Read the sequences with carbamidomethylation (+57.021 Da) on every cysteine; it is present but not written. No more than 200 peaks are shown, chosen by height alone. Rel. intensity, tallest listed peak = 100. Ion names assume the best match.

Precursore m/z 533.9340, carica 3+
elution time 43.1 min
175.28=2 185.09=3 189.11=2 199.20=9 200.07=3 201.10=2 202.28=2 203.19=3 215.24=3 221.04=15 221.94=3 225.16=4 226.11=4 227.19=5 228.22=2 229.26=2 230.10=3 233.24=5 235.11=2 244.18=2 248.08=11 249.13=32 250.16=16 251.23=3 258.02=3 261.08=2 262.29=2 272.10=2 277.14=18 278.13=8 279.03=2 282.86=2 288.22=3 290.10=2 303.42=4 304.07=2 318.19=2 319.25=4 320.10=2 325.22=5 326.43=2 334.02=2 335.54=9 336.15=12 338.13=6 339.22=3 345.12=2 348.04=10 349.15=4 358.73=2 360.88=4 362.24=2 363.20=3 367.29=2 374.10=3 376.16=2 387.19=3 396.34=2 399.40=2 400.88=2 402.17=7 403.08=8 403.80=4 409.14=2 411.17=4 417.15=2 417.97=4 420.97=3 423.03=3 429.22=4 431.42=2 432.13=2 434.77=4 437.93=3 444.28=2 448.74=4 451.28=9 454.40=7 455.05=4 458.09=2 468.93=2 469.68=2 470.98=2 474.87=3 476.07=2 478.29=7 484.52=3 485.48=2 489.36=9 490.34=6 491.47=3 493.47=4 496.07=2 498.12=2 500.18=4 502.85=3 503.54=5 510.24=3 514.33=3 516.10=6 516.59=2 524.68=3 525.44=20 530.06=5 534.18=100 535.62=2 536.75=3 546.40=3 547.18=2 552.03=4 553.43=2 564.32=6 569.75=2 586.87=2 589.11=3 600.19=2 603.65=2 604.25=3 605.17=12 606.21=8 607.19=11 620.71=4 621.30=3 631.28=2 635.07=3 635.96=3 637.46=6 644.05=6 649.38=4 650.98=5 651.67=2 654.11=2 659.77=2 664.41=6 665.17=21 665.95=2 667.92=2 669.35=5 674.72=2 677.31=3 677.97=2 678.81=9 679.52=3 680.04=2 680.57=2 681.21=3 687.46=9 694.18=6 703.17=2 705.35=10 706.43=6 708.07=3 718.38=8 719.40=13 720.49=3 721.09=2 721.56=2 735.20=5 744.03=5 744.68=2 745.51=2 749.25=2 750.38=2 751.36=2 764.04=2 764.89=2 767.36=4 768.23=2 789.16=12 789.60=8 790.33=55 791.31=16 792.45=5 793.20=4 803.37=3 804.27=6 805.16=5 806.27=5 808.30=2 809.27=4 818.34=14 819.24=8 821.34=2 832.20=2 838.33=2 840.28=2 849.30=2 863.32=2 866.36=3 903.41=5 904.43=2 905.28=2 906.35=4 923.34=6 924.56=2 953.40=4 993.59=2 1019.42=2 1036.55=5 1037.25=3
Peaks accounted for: 248.08 [y2 +TK]; 363.20 [y3 +D]; 478.29 [y4 +D]; 607.19 [y5 +E]; 694.18 [y6 +S]; 808.30 [y7 +N]; 923.34 [y8 +D]; 1036.55 [y9 +L]; 644.05 [y11 2+ +HI]; 687.46 [y12 2+ +S]; 744.03 [y13 2+ +L]; 227.19 [b2 +LL]; 451.28 [b4 +SH]; 564.32 [b5 +I]; 199.20 [a2]
Sequences that fit: {"LLSHILDNSEDDTK": "99%"}
PTMs: none
Intensity explained: 10%
Cleavages seen: 12 of 13
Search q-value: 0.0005
From protein: Proteasome activator complex subunit 4 (Psme4, Q5SSW2)
Position in protein: 875-888
Protein's organism: Mus musculus
Precursor neutral mass: 1598.780 Da
Order not shown by the fragments: T13-K14

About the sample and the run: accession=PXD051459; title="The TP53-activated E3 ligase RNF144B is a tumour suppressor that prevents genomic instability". The sample originates from Mus musculus. The sample: material: oncogene-expressing (E1A, HRas G12V) mouse embryonic fibroblasts; genotype: Rnf144b knockdown (shRNA); medium: DMEM with 10% FBS. Digestion protease: trypsin. The spectra come from Orbitrap Eclipse, and fragmentation was by HCD. Fragment m/z values are accurate only to about 0.5.